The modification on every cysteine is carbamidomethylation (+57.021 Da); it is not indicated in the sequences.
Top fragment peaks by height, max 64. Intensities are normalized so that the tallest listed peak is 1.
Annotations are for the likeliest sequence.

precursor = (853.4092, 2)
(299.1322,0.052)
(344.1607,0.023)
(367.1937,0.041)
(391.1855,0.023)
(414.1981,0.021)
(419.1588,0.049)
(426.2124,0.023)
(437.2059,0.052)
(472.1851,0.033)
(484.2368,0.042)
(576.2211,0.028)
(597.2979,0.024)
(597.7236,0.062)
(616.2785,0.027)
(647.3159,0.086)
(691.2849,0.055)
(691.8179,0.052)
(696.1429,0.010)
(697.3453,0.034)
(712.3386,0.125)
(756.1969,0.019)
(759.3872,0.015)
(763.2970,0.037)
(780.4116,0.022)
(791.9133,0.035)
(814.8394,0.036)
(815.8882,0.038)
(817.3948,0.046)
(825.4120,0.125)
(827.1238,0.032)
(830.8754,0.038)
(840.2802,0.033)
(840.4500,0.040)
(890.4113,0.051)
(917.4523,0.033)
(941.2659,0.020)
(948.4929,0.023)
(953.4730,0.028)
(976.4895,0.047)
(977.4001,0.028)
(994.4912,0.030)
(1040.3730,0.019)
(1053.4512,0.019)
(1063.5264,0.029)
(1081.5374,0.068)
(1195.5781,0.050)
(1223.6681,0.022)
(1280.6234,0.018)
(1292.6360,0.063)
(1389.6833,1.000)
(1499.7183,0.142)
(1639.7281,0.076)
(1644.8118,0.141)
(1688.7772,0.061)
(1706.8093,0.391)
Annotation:
b3-H2O+: 299.1322
b4+: 414.1981
y6+: 712.3386
y13++: 759.3872
y7+: 825.4120
y8+: 953.4730
b9-H2O+: 976.4895
b9+: 994.4912
y9-H2O+: 1063.5264
y9+: 1081.5374
y10+: 1195.5781
y11+: 1292.6360
y12+: 1389.6833
y13-H2O+: 1499.7183
Peptide matches:
  TSQPPNQQLPSHSER (0.99)
Chemical formula: C70H112N24O26; Error: -8.3 ppm; Share of listed intensity explained: 48%; Bonds covered: 8 of 14; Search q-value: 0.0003; Protein match: Testis-specific expressed protein 55 (Tex55, A6X8Z9); Organism: Mus musculus

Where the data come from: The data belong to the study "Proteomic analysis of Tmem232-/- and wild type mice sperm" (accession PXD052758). The origin of the sample is Mus musculus. Proteins were digested with trypsin. Data were collected on timsTOF Pro. These are deconvoluted peaks, so an ion of higher charge, the precursor included, can appear at its 1+ m/z.